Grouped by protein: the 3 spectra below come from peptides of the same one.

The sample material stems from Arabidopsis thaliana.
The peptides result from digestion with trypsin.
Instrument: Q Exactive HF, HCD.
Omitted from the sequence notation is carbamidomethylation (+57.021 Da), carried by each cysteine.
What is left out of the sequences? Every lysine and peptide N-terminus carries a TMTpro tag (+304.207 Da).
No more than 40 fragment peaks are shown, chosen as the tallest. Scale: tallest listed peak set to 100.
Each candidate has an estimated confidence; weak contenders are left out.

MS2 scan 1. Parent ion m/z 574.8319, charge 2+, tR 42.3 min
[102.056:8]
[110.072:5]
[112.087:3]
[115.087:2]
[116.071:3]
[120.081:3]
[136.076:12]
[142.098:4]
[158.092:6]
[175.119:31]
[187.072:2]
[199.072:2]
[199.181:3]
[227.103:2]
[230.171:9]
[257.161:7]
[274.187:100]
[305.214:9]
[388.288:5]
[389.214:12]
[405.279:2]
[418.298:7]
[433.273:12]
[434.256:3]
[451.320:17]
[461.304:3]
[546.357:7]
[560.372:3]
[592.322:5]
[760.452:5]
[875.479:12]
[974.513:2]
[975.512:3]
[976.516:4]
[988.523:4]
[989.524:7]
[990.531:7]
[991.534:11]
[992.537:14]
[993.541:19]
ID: QLVDDVR
Est. probability: 98%
What each peak is:
[102.056:8] n/a
[110.072:5] n/a
[112.087:3] Imm-R-NH3
[115.087:2] n/a
[116.071:3] n/a
[120.081:3] n/a
[136.076:12] n/a
[142.098:4] n/a
[158.092:6] y1-NH3
[175.119:31] y1
[187.072:2] n/a
[199.072:2] n/a
[199.181:3] n/a
[227.103:2] n/a
[230.171:9] n/a
[257.161:7] y2-NH3
[274.187:100] y2
[305.214:9] tag ion
[388.288:5] n/a
[389.214:12] y3
[405.279:2] a1
[418.298:7] n/a
[433.273:12] b1
[434.256:3] n/a
[451.320:17] n/a
[461.304:3] n/a
[546.357:7] b2
[560.372:3] n/a
[592.322:5] n/a
[760.452:5] b4
[875.479:12] b5
[974.513:2] n/a
[975.512:3] n/a
[976.516:4] n/a
[988.523:4] n/a
[989.524:7] n/a
[990.531:7] n/a
[991.534:11] n/a
[992.537:14] n/a
[993.541:19] n/a

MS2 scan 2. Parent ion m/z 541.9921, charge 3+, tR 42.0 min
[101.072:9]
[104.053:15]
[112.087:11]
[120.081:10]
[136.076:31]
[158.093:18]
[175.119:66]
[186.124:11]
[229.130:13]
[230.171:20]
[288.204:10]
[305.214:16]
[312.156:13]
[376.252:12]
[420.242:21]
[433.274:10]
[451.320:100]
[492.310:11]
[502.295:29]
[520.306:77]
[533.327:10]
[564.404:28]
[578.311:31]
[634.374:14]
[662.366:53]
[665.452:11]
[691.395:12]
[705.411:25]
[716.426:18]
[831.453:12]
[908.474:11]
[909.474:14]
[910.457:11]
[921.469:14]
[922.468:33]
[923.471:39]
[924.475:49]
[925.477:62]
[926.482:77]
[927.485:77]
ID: AGSPVDQTIK
Est. probability: 99%
What each peak is:
[101.072:9] Imm-Q
[104.053:15] n/a
[112.087:11] n/a
[120.081:10] n/a
[136.076:31] n/a
[158.093:18] n/a
[175.119:66] n/a
[186.124:11] n/a
[229.130:13] n/a
[230.171:20] n/a
[288.204:10] n/a
[305.214:16] tag ion
[312.156:13] internal-PVD
[376.252:12] b1
[420.242:21] n/a
[433.274:10] b2
[451.320:100] y1
[492.310:11] a3
[502.295:29] b3-H2O
[520.306:77] b3
[533.327:10] n/a
[564.404:28] y2
[578.311:31] n/a
[634.374:14] n/a
[662.366:53] n/a
[665.452:11] y3
[691.395:12] n/a
[705.411:25] n/a
[716.426:18] b5
[831.453:12] b6
[908.474:11] n/a
[909.474:14] n/a
[910.457:11] n/a
[921.469:14] n/a
[922.468:33] n/a
[923.471:39] n/a
[924.475:49] n/a
[925.477:62] n/a
[926.482:77] n/a
[927.485:77] n/a

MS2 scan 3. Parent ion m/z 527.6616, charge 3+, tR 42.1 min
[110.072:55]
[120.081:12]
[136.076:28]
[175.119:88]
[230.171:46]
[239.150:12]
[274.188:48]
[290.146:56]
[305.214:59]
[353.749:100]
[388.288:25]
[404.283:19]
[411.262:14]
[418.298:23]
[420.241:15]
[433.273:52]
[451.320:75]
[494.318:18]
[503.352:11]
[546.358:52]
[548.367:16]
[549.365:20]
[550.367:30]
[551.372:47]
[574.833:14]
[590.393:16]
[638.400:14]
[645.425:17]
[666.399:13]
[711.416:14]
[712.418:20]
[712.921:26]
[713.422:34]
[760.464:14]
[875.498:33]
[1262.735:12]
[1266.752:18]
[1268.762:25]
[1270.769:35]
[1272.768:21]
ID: QLVDDVRK
Est. probability: 99%
What each peak is:
[110.072:55] n/a
[120.081:12] n/a
[136.076:28] n/a
[175.119:88] n/a
[230.171:46] n/a
[239.150:12] n/a
[274.188:48] n/a
[290.146:56] n/a
[305.214:59] tag ion
[353.749:100] y3 2+
[388.288:25] n/a
[404.283:19] n/a
[411.262:14] y4 2+
[418.298:23] n/a
[420.241:15] n/a
[433.273:52] b1
[451.320:75] y1
[494.318:18] n/a
[503.352:11] n/a
[546.358:52] b2
[548.367:16] n/a
[549.365:20] n/a
[550.367:30] n/a
[551.372:47] n/a
[574.833:14] n/a
[590.393:16] y2-NH3
[638.400:14] n/a
[645.425:17] b3
[666.399:13] n/a
[711.416:14] n/a
[712.418:20] n/a
[712.921:26] n/a
[713.422:34] n/a
[760.464:14] n/a
[875.498:33] n/a
[1262.735:12] n/a
[1266.752:18] n/a
[1268.762:25] n/a
[1270.769:35] n/a
[1272.768:21] n/a

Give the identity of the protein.
6-phosphogluconate dehydrogenase, decarboxylating 2 (PGD2, Q9FWA3).

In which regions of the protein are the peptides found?
AGSPVDQTIK (81-90), QLVDDVR (327-333), QLVDDVRK (327-334).

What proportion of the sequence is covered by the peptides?
4% of the sequence (18 out of 486 residues).